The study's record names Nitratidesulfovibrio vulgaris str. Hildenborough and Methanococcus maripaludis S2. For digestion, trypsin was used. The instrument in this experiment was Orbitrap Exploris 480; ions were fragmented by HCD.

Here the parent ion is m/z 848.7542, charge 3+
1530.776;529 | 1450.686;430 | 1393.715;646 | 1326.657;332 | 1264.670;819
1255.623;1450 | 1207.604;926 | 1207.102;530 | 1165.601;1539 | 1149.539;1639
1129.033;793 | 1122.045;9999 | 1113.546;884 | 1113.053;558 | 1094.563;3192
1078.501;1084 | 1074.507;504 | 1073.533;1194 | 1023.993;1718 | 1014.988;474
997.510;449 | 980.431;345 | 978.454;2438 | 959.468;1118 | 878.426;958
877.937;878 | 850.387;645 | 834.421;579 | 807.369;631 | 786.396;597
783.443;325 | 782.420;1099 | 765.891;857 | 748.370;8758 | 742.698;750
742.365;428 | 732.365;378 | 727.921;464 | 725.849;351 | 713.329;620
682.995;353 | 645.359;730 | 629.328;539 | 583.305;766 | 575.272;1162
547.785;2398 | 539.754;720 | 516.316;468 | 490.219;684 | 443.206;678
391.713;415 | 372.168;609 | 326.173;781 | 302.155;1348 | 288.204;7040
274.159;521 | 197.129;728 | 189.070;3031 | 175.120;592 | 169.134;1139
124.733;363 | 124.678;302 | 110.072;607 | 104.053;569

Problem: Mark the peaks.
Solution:
104.053  M immonium
110.072  H immonium
169.134  int. PV-CO
175.120  y1
189.070  b2
197.129  int. PV
274.159  a3
288.204  y2
302.155  b3
326.173  int. PVE
391.713  y6++
516.316  y4
547.785  y9++
583.305  y10++
645.359  y5
713.329  int. PVEYSH
725.849  b13++
748.370  y19+++
765.891  y13++
782.420  y6
834.421  y14++
877.937  y15++
959.468  y16++
997.510  y8
1014.988  y17-H2O++
1023.993  y17++
1073.533  y18++
1094.563  y9
1113.053  y19-H2O++
1113.546  y19-NH3++
1122.045  y19++
1129.033  b20++
1165.601  y10
1207.102  y21++
1207.604  y21++ iso1
1264.670  y11
1393.715  y12
1450.686  b13
1530.776  y13

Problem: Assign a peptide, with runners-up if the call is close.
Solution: MGIPVEYSHHEVAPSQHEIDLR
Confidence: very strong
Other candidates: none